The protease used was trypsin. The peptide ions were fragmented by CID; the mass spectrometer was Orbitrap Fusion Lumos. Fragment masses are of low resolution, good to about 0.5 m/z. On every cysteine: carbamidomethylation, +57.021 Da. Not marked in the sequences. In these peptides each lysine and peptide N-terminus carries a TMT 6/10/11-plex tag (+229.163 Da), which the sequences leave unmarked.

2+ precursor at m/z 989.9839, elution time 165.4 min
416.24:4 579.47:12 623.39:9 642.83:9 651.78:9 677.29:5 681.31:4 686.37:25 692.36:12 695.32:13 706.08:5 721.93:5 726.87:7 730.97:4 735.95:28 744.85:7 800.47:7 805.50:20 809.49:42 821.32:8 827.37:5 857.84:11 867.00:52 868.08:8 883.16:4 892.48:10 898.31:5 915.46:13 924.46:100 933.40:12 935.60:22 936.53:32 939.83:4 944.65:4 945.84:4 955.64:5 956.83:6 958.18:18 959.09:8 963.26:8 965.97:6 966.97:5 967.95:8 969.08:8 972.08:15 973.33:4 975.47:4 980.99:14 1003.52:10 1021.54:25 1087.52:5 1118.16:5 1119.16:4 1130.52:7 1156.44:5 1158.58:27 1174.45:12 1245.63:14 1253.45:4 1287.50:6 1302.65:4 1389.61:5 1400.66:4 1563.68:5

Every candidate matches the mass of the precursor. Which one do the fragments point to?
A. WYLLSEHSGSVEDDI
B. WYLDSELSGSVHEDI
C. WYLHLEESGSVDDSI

WYLLSEHSGSVEDDI, choice A. Match counts for b and y ions: 25 for A, 9 for B and 7 for C.

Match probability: 99%
Marked peaks: 416.24 b1; 623.39 b8 2+; 651.78 b9 2+; 677.29 y6; 692.36 b3; 695.32 b10 2+; 805.50 b4; 809.49 b12 2+; 821.32 y8; 867.00 b13 2+; 892.48 b5; 924.46 b14 2+; 980.99 precursor-H2O 2+; 1003.52 b6-H2O; 1021.54 b6; 1087.52 y10; 1130.52 a7; 1156.44 y11-H2O; 1158.58 b7; 1174.45 y11; 1245.63 b8; 1287.50 y12; 1302.65 b9; 1389.61 b10; 1400.66 y13; 1563.68 y14